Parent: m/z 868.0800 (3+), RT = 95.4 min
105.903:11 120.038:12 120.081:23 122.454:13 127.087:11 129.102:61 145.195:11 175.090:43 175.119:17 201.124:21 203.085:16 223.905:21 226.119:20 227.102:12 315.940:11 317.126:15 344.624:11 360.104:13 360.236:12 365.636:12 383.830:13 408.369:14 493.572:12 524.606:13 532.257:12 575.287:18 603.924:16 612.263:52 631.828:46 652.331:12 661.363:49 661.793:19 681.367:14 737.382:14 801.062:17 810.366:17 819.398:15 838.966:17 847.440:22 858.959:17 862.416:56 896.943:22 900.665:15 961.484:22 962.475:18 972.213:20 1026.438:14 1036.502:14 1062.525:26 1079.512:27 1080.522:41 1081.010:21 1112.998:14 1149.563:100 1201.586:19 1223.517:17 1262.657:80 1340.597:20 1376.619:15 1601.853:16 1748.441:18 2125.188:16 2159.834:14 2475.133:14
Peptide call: AMNKSFMESGGTVLSTNWSDVGKR
Chance of being right: 0.90
Modified residues: none
Formula: C110H176N32O37S2
Theoretical neutral mass: 2601.2316 Da
Protein's organism: Homo sapiens
Order not shown by the fragments: A1-M2, E8-S9, G10-T12, S19-V21, G22-K23
Fragment ions: 1149.563: y10 | 1262.657: y11 | 862.416: p-17^3+ | 612.263: b12-18^2+ | 661.363: y6 | 631.828: y11^2+ | 175.090: a2 | 1079.512: y20^2+ | 1062.525: y9 | 120.081: imm F | 961.484: y8 | 896.943: y17^2+ | 847.440: y7 | 201.124: internal TV | 1340.597: b13 | 661.793: b13-18^2+ | 962.475: y18^2+ | 575.287: y10^2+ | 810.366: b7 | 175.119: y1 | 1223.517: b12-18 | 203.085: b2 | 317.126: b3 | 1026.438: b9 | 1112.998: b21-18^2+ | 681.367: y12^2+ | 532.257: b5 | 360.236: y3

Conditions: The sample derives from Homo sapiens. Sample conditions: strain: K562; material: cytoplasmic fraction; extract: total protein; method: nanoLC-MS/MS Q Exactive Plus, data-dependent; fraction: unfractionated. Protein digestion was performed with trypsin. Note that fragmentation was by HCD.